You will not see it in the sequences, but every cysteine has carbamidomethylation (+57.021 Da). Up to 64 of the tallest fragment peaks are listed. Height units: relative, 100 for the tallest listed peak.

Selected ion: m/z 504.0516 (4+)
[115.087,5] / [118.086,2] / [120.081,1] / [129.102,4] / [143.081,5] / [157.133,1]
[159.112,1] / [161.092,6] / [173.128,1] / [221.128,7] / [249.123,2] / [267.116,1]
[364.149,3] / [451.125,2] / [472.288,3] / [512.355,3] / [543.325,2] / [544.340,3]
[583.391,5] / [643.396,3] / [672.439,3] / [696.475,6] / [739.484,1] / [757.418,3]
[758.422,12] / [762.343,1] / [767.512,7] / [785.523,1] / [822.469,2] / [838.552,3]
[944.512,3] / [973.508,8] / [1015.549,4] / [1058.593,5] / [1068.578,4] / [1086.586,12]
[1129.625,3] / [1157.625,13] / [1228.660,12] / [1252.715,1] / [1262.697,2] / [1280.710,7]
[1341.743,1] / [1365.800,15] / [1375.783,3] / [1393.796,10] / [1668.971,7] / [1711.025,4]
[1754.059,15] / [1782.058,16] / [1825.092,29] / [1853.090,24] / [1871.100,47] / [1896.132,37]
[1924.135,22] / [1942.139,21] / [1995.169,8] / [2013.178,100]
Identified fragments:
precursor 2013.18
y19 1871.10
a20 1896.13
a19 1825.09
b19 1853.09
b20 1924.14
y20 1942.14
b18 1782.06
a18 1754.06
b12 1157.63
b11 1086.59
b13 1228.66
b10 973.51
b17 1668.97
y2 161.09
b2 143.08
a11 1058.59
a2 115.09
b11-H2O 1068.58
a12 1129.63
y7 672.44
y6 544.34
b14 1341.74
y8 785.52
Top candidate: AASKERSGVSLAALKKALAAA
Match probability: 99%
Mods: none
Chemical formula: C87H157N27O27
Matched intensity: 75%
Cleavages seen: 12 of 20
Another precursor seems to contribute: TFDVAPSRL/2 at m/z 503.27, with b2 249.12, b3 364.15, y4 472.29, y5 543.33, y7 757.42

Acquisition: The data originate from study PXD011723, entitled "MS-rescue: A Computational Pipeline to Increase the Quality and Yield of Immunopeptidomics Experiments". The sample originates from Homo sapiens. The sample: strain: Jurkat; material: cells; health: T-cell acute lymphoblastic leukemia; treatment: lysis with sodium deoxycholate; dose: 0.25% (w/v); extract: HLA class I immunoprecipitation (W6/32); fraction: pooled odd fractions. Protease treatment was omitted before the peptides were measured. The instrument in this experiment was Orbitrap Fusion Lumos.